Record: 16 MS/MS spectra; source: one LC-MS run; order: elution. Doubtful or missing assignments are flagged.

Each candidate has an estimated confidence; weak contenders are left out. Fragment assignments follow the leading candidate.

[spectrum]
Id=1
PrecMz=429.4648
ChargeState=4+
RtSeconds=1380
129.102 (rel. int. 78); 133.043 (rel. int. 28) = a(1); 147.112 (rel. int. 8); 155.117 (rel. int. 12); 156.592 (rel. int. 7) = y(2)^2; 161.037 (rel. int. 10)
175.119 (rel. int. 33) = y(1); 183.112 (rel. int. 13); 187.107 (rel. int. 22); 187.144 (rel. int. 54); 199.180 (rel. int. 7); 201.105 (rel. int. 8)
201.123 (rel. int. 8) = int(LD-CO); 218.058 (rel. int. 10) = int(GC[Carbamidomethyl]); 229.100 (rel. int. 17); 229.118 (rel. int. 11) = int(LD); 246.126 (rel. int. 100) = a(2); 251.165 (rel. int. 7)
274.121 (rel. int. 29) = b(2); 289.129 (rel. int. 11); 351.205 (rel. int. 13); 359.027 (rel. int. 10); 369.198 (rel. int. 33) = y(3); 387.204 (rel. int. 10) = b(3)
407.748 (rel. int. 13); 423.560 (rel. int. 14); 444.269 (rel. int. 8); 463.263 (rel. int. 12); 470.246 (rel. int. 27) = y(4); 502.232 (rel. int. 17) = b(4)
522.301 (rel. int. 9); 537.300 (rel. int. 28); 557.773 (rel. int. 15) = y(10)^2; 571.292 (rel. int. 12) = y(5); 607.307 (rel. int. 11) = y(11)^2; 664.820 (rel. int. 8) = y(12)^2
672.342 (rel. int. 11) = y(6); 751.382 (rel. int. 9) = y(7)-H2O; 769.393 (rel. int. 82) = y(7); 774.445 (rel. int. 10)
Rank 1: C[Carbamidomethyl]LLDVGC[Carbamidomethyl]KPTTTGHR
Confidence in the match: 0.99
Molecular formula: C70H119N23O23S2; Calculated monoisotopic mass: 1713.8291 Da; Bonds covered: 11 of 14; Precursor neutral mass: 1713.830 Da

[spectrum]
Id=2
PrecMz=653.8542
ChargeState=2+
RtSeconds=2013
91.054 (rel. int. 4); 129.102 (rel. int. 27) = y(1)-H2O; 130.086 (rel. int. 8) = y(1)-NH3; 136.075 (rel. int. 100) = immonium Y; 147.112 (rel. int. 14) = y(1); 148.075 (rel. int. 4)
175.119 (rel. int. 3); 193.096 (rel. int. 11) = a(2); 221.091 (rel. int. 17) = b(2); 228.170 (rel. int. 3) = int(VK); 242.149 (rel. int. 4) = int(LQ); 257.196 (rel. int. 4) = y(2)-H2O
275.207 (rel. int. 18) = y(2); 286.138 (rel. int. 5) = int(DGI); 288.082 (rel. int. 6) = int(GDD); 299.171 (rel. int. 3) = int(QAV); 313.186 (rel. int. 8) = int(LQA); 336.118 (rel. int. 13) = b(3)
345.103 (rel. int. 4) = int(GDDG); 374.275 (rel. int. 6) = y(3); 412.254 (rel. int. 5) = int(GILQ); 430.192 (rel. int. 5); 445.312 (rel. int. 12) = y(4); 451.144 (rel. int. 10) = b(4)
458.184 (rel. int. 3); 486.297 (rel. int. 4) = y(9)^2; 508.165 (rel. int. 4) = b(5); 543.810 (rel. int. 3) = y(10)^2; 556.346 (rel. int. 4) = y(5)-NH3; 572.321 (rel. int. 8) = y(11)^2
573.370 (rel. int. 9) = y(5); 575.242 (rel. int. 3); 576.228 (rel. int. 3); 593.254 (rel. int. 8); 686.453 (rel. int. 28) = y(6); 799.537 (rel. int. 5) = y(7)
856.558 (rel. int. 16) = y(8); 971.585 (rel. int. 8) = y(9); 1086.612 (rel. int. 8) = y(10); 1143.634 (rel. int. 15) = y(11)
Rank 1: YGDDGILQAVKK
Confidence in the match: 0.99
Molecular formula: C58H95N15O19; Calculated monoisotopic mass: 1305.6929 Da; Bonds covered: 11 of 11; Precursor neutral mass: 1305.694 Da

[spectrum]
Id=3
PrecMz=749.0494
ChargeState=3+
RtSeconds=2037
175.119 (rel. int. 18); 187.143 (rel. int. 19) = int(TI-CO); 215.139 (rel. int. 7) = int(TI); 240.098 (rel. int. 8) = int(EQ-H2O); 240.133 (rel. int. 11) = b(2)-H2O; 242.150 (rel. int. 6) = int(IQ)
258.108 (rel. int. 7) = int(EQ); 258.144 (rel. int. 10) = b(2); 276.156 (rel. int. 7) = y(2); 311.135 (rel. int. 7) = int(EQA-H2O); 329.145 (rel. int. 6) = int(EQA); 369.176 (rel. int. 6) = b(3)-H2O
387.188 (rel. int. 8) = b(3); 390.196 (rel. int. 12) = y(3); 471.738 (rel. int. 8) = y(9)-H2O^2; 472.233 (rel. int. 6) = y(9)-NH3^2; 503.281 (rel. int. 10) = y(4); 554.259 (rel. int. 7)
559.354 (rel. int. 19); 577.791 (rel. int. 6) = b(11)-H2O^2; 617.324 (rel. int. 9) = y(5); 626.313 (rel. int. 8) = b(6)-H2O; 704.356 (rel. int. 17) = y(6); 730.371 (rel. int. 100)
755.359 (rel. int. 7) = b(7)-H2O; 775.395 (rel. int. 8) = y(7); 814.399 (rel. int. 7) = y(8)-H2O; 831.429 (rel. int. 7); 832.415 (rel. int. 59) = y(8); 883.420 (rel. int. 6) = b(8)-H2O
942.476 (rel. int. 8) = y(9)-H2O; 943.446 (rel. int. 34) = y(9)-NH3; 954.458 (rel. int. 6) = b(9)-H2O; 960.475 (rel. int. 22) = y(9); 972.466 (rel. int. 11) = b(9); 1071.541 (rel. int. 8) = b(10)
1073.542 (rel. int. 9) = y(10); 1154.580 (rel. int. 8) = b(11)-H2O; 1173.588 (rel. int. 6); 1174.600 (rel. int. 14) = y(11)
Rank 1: EKETGVEQAVTIQGASNLNEK
Confidence in the match: 0.99
Molecular formula: C93H157N27O37; Calculated monoisotopic mass: 2244.1234 Da; Bonds covered: 13 of 20; Precursor neutral mass: 2244.126 Da

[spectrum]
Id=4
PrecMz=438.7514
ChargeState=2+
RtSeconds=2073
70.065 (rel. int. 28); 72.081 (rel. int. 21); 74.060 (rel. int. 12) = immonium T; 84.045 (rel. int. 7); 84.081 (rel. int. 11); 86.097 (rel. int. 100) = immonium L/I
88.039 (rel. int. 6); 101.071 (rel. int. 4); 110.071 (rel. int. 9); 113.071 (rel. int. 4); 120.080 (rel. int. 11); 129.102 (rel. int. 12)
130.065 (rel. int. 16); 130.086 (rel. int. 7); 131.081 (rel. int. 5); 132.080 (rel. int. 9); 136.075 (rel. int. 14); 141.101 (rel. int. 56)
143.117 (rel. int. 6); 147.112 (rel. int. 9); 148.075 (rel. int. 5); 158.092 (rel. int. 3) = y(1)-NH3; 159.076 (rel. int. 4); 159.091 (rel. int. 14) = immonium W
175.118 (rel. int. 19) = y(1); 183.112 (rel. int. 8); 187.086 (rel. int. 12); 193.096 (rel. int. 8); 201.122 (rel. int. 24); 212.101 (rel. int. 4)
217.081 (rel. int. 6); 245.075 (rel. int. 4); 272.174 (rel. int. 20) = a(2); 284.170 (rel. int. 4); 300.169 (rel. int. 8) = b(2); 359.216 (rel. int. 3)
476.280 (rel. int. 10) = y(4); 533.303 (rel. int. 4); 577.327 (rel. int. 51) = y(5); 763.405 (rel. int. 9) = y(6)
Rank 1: LWTSTLR
Confidence in the match: 0.98
Molecular formula: C40H65N11O11; Calculated monoisotopic mass: 875.4865 Da; Bonds covered: 4 of 6; Precursor neutral mass: 875.488 Da

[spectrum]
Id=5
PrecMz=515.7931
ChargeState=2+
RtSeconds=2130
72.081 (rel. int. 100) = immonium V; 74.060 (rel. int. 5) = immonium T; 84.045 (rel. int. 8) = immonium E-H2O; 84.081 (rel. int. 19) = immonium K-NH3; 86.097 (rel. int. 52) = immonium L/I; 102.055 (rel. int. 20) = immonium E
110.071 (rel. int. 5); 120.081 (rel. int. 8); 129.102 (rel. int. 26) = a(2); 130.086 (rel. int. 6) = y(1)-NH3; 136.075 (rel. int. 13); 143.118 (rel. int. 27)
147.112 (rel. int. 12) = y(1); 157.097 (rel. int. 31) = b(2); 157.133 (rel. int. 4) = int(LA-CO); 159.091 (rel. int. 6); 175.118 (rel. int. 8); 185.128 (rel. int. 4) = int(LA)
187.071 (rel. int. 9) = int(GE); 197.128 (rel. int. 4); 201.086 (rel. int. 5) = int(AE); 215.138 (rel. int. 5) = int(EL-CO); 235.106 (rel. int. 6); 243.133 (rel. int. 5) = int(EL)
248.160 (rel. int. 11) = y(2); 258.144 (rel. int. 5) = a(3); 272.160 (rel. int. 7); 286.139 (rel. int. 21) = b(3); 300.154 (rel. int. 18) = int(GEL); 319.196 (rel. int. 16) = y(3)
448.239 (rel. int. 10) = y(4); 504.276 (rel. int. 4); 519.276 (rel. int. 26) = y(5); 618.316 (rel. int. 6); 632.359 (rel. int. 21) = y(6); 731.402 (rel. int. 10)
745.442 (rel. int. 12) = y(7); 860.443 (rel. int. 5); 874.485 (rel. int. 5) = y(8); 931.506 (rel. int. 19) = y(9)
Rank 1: VGELLAEATK
Confidence in the match: 0.99
Molecular formula: C45H79N11O16; Calculated monoisotopic mass: 1029.5706 Da; Bonds covered: 9 of 9; Precursor neutral mass: 1029.572 Da

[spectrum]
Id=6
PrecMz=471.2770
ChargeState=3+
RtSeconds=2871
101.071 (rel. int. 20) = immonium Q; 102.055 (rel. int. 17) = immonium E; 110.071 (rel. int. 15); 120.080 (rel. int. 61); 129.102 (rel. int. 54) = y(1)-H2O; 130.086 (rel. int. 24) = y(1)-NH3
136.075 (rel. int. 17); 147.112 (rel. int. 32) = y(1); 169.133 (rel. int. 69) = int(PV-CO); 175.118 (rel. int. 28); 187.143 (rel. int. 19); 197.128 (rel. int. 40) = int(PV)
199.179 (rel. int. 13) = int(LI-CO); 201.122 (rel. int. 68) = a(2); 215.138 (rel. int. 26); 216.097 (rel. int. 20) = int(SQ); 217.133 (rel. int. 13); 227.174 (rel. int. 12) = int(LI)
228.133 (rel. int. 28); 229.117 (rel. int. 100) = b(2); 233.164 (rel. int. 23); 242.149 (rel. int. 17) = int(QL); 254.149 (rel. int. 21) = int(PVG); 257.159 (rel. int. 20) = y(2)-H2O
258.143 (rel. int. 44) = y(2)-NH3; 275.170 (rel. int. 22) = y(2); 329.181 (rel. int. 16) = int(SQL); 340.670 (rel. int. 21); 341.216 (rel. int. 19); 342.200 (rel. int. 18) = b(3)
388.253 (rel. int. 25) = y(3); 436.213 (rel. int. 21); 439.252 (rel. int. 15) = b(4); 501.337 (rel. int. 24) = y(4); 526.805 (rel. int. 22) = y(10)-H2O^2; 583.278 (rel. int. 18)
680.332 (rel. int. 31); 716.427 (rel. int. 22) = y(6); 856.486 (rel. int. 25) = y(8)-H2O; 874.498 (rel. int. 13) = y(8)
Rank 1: VEIPVGTSQLIQK
Confidence in the match: 0.99
Molecular formula: C63H110N16O20; Calculated monoisotopic mass: 1410.8082 Da; Bonds covered: 9 of 12; Precursor neutral mass: 1410.809 Da

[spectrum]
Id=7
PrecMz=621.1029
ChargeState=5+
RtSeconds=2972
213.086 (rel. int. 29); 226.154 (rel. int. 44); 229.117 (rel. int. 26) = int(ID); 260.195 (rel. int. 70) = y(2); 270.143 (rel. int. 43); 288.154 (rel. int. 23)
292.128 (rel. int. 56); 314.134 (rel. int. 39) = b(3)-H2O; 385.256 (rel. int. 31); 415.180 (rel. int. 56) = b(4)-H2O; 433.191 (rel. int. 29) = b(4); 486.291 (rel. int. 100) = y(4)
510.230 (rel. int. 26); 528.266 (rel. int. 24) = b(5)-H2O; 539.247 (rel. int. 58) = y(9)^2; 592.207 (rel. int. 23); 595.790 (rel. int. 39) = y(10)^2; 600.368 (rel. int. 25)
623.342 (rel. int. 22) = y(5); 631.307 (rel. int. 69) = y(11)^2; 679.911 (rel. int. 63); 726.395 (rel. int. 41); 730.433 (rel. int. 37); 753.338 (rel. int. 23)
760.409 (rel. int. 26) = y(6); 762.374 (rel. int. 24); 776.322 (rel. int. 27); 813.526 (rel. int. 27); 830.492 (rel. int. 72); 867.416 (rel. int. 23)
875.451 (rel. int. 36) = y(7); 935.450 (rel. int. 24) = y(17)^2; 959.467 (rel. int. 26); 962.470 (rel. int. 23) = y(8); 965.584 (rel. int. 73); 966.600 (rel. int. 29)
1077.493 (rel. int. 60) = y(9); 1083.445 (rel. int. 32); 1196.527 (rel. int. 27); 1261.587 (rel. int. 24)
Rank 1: TTETIDSQGWLHSGDIVAIDSDHHPEIK
Confidence in the match: 0.90
Molecular formula: C134H205N37O48; Calculated monoisotopic mass: 3100.4738 Da; Bonds covered: 11 of 27; Precursor neutral mass: 3100.478 Da

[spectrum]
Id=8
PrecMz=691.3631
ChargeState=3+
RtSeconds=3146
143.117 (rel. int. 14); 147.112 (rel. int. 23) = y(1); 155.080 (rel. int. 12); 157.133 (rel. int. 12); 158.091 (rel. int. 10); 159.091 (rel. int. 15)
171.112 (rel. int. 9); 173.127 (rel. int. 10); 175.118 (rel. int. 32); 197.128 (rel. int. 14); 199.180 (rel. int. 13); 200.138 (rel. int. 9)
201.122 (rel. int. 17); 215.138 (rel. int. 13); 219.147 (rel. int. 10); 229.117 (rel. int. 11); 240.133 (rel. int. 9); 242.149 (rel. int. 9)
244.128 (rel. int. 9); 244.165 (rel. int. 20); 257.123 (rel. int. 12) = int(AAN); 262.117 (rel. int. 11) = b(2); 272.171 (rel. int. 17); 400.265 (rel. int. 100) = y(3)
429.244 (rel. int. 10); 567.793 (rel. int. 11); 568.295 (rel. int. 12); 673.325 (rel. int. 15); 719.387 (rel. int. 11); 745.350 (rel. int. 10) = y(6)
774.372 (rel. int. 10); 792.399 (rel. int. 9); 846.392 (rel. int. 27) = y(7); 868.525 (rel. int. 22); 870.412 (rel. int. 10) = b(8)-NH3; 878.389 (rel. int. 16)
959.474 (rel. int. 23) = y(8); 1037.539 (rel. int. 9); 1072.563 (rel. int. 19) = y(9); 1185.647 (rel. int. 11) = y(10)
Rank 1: FNQQAANILLLTDDDPRK
Confidence in the match: 0.90
Molecular formula: C90H146N26O30; Calculated monoisotopic mass: 2071.0698 Da; Bonds covered: 8 of 17; Precursor neutral mass: 2071.067 Da

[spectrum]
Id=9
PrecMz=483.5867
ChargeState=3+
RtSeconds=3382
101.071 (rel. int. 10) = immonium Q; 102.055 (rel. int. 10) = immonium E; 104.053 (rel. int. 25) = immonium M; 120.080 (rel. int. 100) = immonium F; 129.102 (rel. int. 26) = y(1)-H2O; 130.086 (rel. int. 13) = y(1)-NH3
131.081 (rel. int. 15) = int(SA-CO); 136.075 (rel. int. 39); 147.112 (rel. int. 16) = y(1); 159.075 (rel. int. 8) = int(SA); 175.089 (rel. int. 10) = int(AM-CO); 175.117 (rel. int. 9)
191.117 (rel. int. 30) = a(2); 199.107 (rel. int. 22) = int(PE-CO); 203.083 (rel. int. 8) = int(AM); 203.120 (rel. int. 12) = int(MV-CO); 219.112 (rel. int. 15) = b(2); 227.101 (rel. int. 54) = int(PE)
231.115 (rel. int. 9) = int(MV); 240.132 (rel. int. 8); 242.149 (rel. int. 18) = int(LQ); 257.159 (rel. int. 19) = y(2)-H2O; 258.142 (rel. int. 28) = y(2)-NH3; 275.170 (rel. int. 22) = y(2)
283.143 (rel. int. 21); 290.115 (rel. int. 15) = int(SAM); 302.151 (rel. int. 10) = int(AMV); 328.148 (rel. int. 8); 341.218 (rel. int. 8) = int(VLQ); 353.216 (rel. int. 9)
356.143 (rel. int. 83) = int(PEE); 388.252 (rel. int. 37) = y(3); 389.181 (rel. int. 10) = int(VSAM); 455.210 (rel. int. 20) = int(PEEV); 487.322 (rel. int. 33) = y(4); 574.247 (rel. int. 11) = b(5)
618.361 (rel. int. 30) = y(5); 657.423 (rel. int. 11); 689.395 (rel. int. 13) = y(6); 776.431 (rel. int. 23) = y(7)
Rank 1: FAPEEVSAMVLQK
Confidence in the match: 0.99
Molecular formula: C65H105N15O20S; Calculated monoisotopic mass: 1447.7381 Da; Bonds covered: 9 of 12; Precursor neutral mass: 1447.738 Da

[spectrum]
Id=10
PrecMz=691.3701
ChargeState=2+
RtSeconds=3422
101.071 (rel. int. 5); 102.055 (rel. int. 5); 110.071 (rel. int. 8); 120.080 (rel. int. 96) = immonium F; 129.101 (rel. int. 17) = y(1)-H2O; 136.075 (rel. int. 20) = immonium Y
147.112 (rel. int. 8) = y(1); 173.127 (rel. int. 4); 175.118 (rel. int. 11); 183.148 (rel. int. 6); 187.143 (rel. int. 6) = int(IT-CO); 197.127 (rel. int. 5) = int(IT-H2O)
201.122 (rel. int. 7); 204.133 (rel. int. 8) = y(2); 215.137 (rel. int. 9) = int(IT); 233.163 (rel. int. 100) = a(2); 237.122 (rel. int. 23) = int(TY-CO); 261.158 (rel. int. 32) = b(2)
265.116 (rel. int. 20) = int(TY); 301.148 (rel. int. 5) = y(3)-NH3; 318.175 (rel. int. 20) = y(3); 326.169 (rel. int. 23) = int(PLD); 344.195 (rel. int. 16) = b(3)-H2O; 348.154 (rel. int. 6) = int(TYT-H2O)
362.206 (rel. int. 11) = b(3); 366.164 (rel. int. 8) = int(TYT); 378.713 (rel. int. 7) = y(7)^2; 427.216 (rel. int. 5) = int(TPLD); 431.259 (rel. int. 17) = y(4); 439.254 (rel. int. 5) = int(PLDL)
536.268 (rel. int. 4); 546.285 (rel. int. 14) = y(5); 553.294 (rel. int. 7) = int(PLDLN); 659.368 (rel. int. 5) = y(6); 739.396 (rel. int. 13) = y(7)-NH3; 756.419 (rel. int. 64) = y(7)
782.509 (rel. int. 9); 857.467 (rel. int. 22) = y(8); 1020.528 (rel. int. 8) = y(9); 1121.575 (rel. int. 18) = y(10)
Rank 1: FITYTPLDLNGK
Confidence in the match: 0.99
Molecular formula: C65H100N14O19; Calculated monoisotopic mass: 1380.7289 Da; Bonds covered: 10 of 11; Precursor neutral mass: 1380.726 Da

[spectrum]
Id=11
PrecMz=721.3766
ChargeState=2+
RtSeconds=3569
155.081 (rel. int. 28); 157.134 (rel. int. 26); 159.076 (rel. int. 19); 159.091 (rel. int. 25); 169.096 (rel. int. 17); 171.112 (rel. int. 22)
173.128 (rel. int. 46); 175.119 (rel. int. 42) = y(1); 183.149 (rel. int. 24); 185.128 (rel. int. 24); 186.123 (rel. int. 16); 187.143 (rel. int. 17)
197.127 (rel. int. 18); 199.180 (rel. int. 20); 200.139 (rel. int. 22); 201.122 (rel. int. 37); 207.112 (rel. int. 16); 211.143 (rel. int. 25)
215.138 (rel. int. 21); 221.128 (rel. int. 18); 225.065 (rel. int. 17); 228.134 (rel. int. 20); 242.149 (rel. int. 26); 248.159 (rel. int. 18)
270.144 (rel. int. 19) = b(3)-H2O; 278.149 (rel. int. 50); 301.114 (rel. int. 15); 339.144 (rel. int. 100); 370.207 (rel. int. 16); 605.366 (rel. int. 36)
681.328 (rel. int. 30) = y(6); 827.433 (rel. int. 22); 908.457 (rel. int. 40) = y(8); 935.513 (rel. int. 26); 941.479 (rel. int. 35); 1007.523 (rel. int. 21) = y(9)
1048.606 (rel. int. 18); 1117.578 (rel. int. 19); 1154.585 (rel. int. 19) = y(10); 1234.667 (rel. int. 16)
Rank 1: SSIFVNIGNTFSR
Confidence in the match: 0.90
Molecular formula: C64H100N18O20; Calculated monoisotopic mass: 1440.7361 Da; Bonds covered: 5 of 12; Precursor neutral mass: 1440.739 Da

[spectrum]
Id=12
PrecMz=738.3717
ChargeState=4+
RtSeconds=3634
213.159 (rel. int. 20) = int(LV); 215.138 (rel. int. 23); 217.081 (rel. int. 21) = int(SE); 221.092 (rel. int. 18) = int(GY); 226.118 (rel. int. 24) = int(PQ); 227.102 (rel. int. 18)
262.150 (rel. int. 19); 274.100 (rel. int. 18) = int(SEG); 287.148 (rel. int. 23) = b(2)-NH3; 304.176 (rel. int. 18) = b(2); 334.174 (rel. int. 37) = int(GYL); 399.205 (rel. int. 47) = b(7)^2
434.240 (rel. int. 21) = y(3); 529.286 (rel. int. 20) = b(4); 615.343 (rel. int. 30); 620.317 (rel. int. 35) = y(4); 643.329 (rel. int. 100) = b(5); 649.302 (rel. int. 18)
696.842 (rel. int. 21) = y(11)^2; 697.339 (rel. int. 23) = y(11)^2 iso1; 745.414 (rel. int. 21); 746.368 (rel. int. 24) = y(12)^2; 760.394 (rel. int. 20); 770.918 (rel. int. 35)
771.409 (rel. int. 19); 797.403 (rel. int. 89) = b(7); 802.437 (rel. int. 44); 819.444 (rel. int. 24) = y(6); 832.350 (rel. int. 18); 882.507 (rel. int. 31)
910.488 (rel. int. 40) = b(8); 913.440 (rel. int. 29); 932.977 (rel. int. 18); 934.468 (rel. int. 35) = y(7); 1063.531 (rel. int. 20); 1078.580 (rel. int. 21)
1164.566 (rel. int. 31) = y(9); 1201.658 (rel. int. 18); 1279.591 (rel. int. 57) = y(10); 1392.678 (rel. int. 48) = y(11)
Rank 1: FRPQNPGLSEGYLVIDTEDAKWTWK
Confidence in the match: 0.99
Molecular formula: C136H200N34O40; Calculated monoisotopic mass: 2949.4661 Da; Bonds covered: 13 of 24; Precursor neutral mass: 2949.458 Da

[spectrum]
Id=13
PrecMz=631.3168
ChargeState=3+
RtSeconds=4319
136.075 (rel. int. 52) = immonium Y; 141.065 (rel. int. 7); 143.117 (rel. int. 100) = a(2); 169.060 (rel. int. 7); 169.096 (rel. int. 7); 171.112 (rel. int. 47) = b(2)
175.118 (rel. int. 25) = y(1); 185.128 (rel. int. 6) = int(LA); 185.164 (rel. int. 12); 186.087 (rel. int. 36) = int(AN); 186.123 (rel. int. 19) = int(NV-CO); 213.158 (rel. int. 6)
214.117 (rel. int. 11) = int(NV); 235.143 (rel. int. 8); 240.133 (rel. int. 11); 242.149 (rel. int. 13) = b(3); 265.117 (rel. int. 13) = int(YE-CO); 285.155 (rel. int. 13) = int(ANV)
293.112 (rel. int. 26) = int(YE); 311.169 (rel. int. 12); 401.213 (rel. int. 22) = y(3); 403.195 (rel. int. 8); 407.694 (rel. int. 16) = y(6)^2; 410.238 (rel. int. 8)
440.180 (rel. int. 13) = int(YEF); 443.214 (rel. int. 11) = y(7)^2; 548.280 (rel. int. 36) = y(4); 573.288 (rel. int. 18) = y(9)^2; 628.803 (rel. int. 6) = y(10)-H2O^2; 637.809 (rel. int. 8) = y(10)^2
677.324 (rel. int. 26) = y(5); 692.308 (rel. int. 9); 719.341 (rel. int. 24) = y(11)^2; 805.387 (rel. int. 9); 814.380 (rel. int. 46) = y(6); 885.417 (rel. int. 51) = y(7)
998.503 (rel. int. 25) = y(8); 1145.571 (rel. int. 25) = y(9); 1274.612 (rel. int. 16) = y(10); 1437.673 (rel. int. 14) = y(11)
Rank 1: GLANVYEFLAHEFPER
Confidence in the match: 0.99
Molecular formula: C88H126N22O25; Calculated monoisotopic mass: 1890.9264 Da; Bonds covered: 12 of 15; Precursor neutral mass: 1890.929 Da

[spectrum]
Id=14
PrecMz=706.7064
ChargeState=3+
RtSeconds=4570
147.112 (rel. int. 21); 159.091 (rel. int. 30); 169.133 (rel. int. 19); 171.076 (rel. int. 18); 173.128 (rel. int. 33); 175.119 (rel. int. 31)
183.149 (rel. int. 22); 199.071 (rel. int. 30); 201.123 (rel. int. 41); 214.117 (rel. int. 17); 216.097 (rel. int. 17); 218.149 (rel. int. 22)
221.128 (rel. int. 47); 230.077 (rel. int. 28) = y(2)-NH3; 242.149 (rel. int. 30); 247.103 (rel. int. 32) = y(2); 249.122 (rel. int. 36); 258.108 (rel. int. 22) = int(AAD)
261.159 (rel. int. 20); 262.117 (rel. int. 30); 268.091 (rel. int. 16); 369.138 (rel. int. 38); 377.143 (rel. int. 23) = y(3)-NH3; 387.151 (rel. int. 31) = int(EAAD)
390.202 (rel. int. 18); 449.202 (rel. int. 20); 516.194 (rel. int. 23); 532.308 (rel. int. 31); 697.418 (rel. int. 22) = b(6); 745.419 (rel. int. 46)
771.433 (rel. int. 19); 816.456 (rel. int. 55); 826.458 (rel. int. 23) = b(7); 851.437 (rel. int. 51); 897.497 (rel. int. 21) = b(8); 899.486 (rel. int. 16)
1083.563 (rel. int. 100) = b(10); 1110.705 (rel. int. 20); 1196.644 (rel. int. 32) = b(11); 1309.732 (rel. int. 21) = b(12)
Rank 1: KELVNLEAADILQSTVFNN
Confidence in the match: 0.90
Molecular formula: C93H152N24O32; Calculated monoisotopic mass: 2117.1004 Da; Bonds covered: 7 of 18; Precursor neutral mass: 2117.097 Da

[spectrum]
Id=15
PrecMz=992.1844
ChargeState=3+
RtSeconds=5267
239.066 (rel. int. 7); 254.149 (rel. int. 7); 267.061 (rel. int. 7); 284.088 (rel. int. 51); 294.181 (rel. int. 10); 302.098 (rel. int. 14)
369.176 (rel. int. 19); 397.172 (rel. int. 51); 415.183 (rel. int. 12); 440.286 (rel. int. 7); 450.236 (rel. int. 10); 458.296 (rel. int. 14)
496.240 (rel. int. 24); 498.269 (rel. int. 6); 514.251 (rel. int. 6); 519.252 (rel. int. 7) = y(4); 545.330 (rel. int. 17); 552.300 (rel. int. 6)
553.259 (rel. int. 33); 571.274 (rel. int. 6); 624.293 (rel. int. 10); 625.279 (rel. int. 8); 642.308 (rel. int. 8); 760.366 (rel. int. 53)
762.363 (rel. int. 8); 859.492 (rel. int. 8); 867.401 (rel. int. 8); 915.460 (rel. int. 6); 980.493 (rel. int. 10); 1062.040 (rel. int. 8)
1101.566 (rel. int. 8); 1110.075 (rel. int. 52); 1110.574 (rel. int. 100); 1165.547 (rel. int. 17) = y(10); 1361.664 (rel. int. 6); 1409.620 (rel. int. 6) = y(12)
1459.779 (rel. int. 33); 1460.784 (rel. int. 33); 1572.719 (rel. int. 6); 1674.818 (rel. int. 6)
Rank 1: LAIALALGAPADVYLIDEPSAYLDSEQR
Confidence in the match: 0.60
Precursor neutral mass: 2973.531 Da

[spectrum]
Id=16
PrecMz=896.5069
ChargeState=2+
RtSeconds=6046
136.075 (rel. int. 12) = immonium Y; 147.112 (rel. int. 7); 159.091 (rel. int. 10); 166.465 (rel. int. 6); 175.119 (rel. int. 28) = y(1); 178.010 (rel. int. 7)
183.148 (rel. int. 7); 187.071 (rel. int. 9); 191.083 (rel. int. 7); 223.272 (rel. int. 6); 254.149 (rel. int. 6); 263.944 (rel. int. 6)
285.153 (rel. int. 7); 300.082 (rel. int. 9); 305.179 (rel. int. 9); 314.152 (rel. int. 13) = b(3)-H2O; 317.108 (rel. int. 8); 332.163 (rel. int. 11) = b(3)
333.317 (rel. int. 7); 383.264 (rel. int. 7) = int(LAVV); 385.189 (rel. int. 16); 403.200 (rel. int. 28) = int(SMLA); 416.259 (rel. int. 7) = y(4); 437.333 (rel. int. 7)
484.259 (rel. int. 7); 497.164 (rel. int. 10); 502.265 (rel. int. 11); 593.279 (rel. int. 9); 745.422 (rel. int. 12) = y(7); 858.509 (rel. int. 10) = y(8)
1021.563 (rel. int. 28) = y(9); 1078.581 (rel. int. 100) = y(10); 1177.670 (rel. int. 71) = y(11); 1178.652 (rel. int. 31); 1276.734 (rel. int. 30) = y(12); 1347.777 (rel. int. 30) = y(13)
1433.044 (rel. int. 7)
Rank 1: ISMLAVVGYLVTEAGIR
Confidence in the match: 0.99
Molecular formula: C81H138N20O23S; Calculated monoisotopic mass: 1790.9964 Da; Bonds covered: 10 of 16; Precursor neutral mass: 1790.999 Da

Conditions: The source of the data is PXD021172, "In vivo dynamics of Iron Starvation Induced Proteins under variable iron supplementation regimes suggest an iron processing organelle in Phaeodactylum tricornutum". Sample species: Phaeodactylum tricornutum. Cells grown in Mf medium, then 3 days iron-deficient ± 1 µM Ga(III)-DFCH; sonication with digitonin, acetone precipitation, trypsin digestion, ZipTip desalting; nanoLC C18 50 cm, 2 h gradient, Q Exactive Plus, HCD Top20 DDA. Sample details: material: cells. Protein cleavage by trypsin. Run on Q Exactive Plus.